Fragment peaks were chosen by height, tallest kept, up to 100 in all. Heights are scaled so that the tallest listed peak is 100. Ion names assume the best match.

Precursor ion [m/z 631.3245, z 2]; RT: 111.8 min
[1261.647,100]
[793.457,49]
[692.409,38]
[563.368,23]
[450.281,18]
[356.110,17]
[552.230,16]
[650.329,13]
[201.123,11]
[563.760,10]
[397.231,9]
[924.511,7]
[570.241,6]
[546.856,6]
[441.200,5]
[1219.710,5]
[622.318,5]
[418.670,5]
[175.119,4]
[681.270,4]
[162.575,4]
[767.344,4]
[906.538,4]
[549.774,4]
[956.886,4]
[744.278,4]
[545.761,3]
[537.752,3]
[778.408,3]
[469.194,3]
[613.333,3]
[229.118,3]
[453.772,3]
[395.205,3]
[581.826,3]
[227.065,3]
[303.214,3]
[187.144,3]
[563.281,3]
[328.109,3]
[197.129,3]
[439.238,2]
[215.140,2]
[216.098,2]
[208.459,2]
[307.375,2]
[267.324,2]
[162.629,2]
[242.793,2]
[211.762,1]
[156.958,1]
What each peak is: {"y1 +R": 175.12, "y2 +K": 303.21, "y3 +F": 450.28, "y4 +I": 563.37, "y5 +E": 692.41, "y6 +T": 793.46, "y6++": 397.23, "y7 +L": 906.54, "y7++": 453.77, "b2 +[-17.0265]-QD": 227.07, "b3 +E": 356.11, "b4 +L": 469.19, "b5 +T": 570.24, "b5-H2O": 552.23, "b6-H2O": 681.27, "a3": 328.11, "a4": 441.20, "p-H2O++": 622.32, "p": 1261.65, "int(LT-CO)": 187.14, "int(LT-H2O)": 197.13, "int(LT)": 215.14}
Matches:
- [-17.0265]-QDELTEIFKR: 0.99
Formula: C56H88N14O19; Calculated monoisotopic mass: 1260.6350 Da; Explained intensity: 74%; Precursor neutral mass: 1260.634 Da; Residues whose order the peaks leave open: Q1-D2

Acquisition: The sample comes from Carassius carassius. Experimental condition: material: brain; extract: phosphopeptides (TiO2 enrichment). The digest was prepared with trypsin. The instrument used was Q Exactive.